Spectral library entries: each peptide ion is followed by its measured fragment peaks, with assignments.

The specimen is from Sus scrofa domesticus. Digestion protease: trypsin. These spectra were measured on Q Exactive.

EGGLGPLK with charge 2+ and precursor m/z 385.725
102.055,9 [a1]
106.824,1
110.072,9
112.087,2
113.070,2
115.087,2
116.071,1
118.924,1
120.081,6
127.086,14 [int. GP-CO]
129.102,31 [y1-H2O]
130.086,28 [y1-NH3]
133.043,2
136.076,7
141.065,11
143.118,28 [int. GL-CO]
147.113,51 [y1]
155.082,32 [int. GP]
159.076,3 [a2]
159.112,2
163.422,2
163.433,2
169.061,25 [b2-H2O]
171.113,7 [int. GL]
173.128,2
175.119,13
183.112,1
183.149,14 [int. PL-CO]
185.127,2
198.087,6
201.123,2
207.640,2 [y4^2]
210.259,1
211.106,1
211.144,7 [int. PL]
226.083,2 [b3-H2O]
228.134,2 [int. GGL]
240.171,7
242.186,2 [y2-H2O]
244.092,2 [b3]
250.154,2
254.436,1
260.196,8 [y2]
260.221,1
264.181,5 [y5^2]
268.165,14 [int. LGP]
273.469,2
286.176,1
311.170,21
339.167,9 [b4-H2O]
357.249,24 [y3]
365.078,2
368.190,2
379.234,2
396.188,15 [b5-H2O]
396.258,2 [y4-H2O]
402.966,3
414.270,100 [y4]
467.295,2
527.350,7 [y5]
584.375,13 [y6]
641.395,11 [y7]
672.397,5
Reliability: 0.99

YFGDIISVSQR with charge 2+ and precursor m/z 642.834
102.055,2
108.282,2
110.071,7
119.049,2
120.081,49 [immonium F]
129.102,14
130.066,1
130.086,2
136.076,100 [immonium Y]
136.086,2
141.102,2
147.113,4
163.459,2
175.119,13 [y1]
183.113,2 [int. IS-H2O]
183.149,2
185.165,2
197.129,1
199.181,2
201.123,7 [int. IS]
205.097,4 [int. FG]
216.098,2 [int. SQ]
228.133,1
228.314,1
229.117,2 [int. DI]
231.115,1
233.164,1
244.163,2
249.123,2
283.144,65 [a2]
286.140,8 [int. GDI]
303.176,2 [y2]
311.138,12 [b2]
317.063,1
318.068,2
320.124,18 [int. FGD]
351.206,1
356.156,2
368.159,4 [b3]
373.181,10 [y3-NH3]
390.210,8 [y3]
401.175,7
405.214,5
433.210,3 [int. FGDI]
438.164,2
483.184,10 [b4]
489.275,6 [y4]
514.259,8
528.359,2
551.244,2
559.284,1 [y5-NH3]
568.269,2
576.309,40 [y5]
653.859,2
671.383,1 [y6-H2O]
672.364,2 [y6-NH3]
689.392,47 [y6]
797.370,6
802.476,31 [y7]
917.507,9 [y8]
956.502,2 [y9-H2O]
974.525,67 [y9]
1121.597,9 [y10]
1122.582,4
Reliability: 0.99

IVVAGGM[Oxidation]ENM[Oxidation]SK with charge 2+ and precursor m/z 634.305
101.160,4
110.071,9
120.082,5
129.102,21 [y1-H2O]
143.118,18 [int. VA-CO]
147.112,6 [y1]
148.164,5
154.223,5
163.441,11
171.113,8 [int. VA]
178.053,5
182.212,4
185.164,92 [a2]
213.159,100 [b2]
227.995,5
232.013,5
312.228,9 [b3]
355.865,5
372.055,4
381.183,5 [y3]
495.223,7 [y4]
570.734,7
585.200,5
624.265,8 [y5]
757.350,9
764.312,7
765.522,5
821.340,32 [y8-CH4SO]
822.334,6
828.371,10
885.342,17 [y8]
892.377,24 [y9-CH4SO]
908.958,5
927.440,9
956.373,9 [y9]
991.435,29
1055.450,8 [y10]
Reliability: 0.99

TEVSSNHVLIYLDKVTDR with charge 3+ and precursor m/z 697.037
101.071,11
102.055,13 [immonium E]
110.071,27 [immonium H]
120.081,26
129.102,39
136.076,44 [immonium Y]
140.070,17
147.113,8
159.076,5
168.065,14
173.129,8 [int. VT-CO]
175.119,45 [y1]
183.113,5 [int. VT-H2O]
185.091,13
187.108,14 [int. VS]
200.139,7
201.123,15 [int. VT]
203.102,92 [a2]
213.087,8 [b2-H2O]
215.138,5
226.119,8
228.135,6
231.097,100 [b2]
237.134,7 [int. HV]
244.129,7 [int. DK]
249.159,6
252.108,6 [int. NH]
322.187,9
339.139,6 [int. SNH]
351.177,6 [int. NHV]
391.192,12 [y3]
398.177,9
426.172,12 [int. SSNH]
438.208,6 [int. SNHV]
480.218,6
490.261,24 [y4]
497.249,16
505.266,7 [y8^2]
525.240,25
587.316,6 [y15^3]
596.306,6
618.357,45 [y5]
624.308,14
638.324,13
706.309,11
733.383,32 [y6]
736.416,7 [y12^2]
737.400,11
751.413,5
755.328,10 [b7]
846.468,20 [y7]
850.473,9
854.398,6 [b8]
880.465,18 [y15^2]
930.001,13 [y16^2]
967.485,11 [b9]
968.472,6
1009.531,43 [y8]
1011.518,7
1080.558,5 [b10]
1122.611,24 [y9]
1162.630,7
1235.697,48 [y10]
1334.763,16 [y11]
Reliability: 0.99

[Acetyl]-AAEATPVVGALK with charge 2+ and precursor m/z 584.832
101.071,21
102.055,41 [immonium E]
110.072,82
114.055,9 [b1]
115.087,10
120.081,92
129.066,9
129.102,100 [y1-H2O]
130.086,21 [y1-NH3]
136.076,51
143.118,10
147.113,38 [y1]
155.081,15
157.097,9 [a2]
157.134,9
158.093,9
169.097,10
169.134,22
171.113,12
171.149,11
173.092,27
173.129,12
175.119,31
183.113,8
183.149,7
185.092,66 [b2]
185.165,15
187.144,10
197.128,20
199.180,14
201.087,73
201.123,13
213.087,9
215.139,8
226.119,9
226.155,9
227.176,14
228.134,13 [int. VGA]
237.124,8
244.165,17
260.196,8 [y2]
262.150,15
270.181,8
272.124,9 [int. AEA]
284.124,8
286.140,8 [a3]
296.197,8 [int. PVV]
314.134,67 [b3]
342.225,15 [y7^2]
385.172,16 [b4]
388.255,26 [y4]
424.256,16 [int. PVVGA]
487.324,29 [y5]
537.338,8 [int. PVVGAL]
547.280,10
582.299,8
660.354,7
662.325,21
683.445,69 [y7]
695.279,9
745.366,8
784.494,25 [y8]
855.529,32 [y9]
971.577,8
Reliability: 0.99